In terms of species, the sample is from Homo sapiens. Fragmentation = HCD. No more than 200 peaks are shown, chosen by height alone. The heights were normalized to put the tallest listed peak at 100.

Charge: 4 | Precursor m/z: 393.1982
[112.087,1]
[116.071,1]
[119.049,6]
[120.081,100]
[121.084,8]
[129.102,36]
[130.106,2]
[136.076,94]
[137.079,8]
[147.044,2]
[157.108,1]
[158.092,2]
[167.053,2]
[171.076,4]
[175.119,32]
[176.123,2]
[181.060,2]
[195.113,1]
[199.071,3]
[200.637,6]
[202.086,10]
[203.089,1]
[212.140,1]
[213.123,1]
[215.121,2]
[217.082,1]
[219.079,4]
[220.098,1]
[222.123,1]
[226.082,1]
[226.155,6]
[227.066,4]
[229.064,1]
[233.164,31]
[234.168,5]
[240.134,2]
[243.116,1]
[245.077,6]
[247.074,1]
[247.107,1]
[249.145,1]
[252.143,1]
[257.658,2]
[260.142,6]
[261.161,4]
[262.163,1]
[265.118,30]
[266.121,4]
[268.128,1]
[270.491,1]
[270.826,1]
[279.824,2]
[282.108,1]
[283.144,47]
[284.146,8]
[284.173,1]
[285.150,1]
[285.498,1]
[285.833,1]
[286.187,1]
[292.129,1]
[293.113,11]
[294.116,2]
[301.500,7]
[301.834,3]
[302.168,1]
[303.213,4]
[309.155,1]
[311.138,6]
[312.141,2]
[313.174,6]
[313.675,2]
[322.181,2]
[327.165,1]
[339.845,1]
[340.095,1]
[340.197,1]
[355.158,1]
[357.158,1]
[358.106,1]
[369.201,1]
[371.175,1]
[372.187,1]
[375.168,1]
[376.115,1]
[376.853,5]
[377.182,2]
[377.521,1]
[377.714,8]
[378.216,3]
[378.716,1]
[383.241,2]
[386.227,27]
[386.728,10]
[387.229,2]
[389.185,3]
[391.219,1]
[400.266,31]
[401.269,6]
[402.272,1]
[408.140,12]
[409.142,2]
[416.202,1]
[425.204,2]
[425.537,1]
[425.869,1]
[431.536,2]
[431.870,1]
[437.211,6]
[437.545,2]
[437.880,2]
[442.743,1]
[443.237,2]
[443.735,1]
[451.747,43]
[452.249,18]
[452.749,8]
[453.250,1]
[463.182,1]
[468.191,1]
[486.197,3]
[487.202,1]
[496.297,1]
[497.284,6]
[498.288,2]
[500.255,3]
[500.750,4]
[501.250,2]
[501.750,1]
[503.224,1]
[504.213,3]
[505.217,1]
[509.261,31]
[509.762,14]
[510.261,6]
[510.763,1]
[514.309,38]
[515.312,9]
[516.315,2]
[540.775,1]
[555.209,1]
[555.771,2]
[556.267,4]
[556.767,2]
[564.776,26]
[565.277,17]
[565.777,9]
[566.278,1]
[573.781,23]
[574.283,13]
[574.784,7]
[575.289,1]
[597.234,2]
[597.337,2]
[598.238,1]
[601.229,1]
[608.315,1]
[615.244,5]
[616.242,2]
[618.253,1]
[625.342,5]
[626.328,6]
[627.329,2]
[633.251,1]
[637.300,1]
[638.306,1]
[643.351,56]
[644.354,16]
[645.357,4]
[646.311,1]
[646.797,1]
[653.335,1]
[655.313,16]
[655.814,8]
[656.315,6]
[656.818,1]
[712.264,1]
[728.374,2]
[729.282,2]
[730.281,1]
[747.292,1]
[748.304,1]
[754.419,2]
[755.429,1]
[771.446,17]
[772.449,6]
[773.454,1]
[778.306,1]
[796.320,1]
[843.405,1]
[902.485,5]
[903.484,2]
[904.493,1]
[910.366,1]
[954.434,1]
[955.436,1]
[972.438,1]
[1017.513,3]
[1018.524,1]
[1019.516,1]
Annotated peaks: y1 +R at 175.119, y2 +K at 303.213, y3 +P at 400.266, y3^2+ at 200.637, y4 +N at 514.309, y4^2+ at 257.658, y5 +E at 643.351, y5^2+ at 322.181, y5^3+ at 215.121, y6 +K at 771.446, y6^2+ at 386.227, y7 +M at 902.485, y7^2+ at 451.747, y7^3+ at 301.500, y8 +D at 1017.513, y8^2+ at 509.261, y8^3+ at 339.845, y9^2+ +E at 573.781, y10^2+ +Y at 655.313, y10^3+ at 437.211, b2 +LF at 261.161, y1-H2O at 157.108, y1-NH3 at 158.092, y2-NH3 at 286.187, y3-NH3 at 383.241, y4-H2O at 496.297, y4-NH3 at 497.284, y4-NH3^2+ at 249.145, y5-H2O at 625.342, y5-NH3 at 626.328, y5-H2O^2+ at 313.174, y6-NH3 at 754.419, y6-NH3^2+ at 377.714, y7-H2O^2+ at 442.743, y7-NH3^2+ at 443.237, y8-H2O^2+ at 500.255, y8-NH3^2+ at 500.750, y9-H2O^2+ at 564.776, y10-H2O^2+ at 646.311, y10-NH3^2+ at 646.797, a2 at 233.164, int(ED-CO) at 217.082, int(DM-CO) at 219.079, int(PK) at 226.155, int(ED-H2O) at 227.066, int(ED) at 245.077, int(DM) at 247.074, int(MK) at 260.142, int(YE-CO) at 265.118, int(FY-CO) at 283.144, int(YE) at 293.113, int(FY) at 311.138, int(NPK) at 340.197, int(EDM-H2O) at 358.106, int(MKE-H2O) at 371.175, int(KEN) at 372.187, int(DMK) at 375.168, int(EDM) at 376.115, int(MKE) at 389.185, int(YED) at 408.140, int(EDMK) at 504.213, int(FYED) at 555.209, R-NH3 immonium at 112.087, F immonium at 120.081, Y immonium at 136.076, F immonium 13C at 121.084, Y immonium 13C at 137.079, y1 13C at 176.123, a2 13C at 234.168, b2 13C at 262.163, int(YE-CO) 13C at 266.121, int(FY-CO) 13C at 284.146, int(FY-CO) 13C2 at 285.150, int(YE) 13C at 294.116, y7^3+ 13C at 301.834, y7^3+ 13C2 at 302.168, int(FY) 13C at 312.141, y5-H2O^2+ 13C at 313.675, y6-NH3^2+ 13C at 378.216, y6-NH3^2+ 13C2 at 378.716, y6^2+ 13C at 386.728, y6^2+ 13C2 at 387.229, y3 13C at 401.269, y3 13C2 at 402.272, int(YED) 13C at 409.142, y10^3+ 13C at 437.545, y10^3+ 13C2 at 437.880, y7-NH3^2+ 13C at 443.735, y7^2+ 13C at 452.249, y7^2+ 13C2 at 452.749, y7^2+ 13C3 at 453.250, y4-NH3 13C at 498.288, y8-NH3^2+ 13C at 501.250, y8-NH3^2+ 13C2 at 501.750, int(EDMK) 13C at 505.217, y8^2+ 13C at 509.762, y8^2+ 13C2 at 510.261, y8^2+ 13C3 at 510.763, y4 13C at 515.312, y4 13C2 at 516.315, y9-H2O^2+ 13C at 565.277, y9-H2O^2+ 13C2 at 565.777, y9-H2O^2+ 13C3 at 566.278, y9^2+ 13C at 574.283, y9^2+ 13C2 at 574.784, y9^2+ 13C3 at 575.289, y5-NH3 13C at 627.329, y5 13C at 644.354, y5 13C2 at 645.357, y10^2+ 13C at 655.814, y10^2+ 13C2 at 656.315, y10^2+ 13C3 at 656.818, y6-NH3 13C at 755.429, y6 13C at 772.449, y6 13C2 at 773.454, y7 13C at 903.484, y7 13C2 at 904.493, y8 13C at 1018.524
Likeliest peptide: LFYEDMKENPKR, firm
Elemental formula: C70H108N18O21S; Monoisotopic mass: 1568.7657 Da; Neutral mass: 1568.764 Da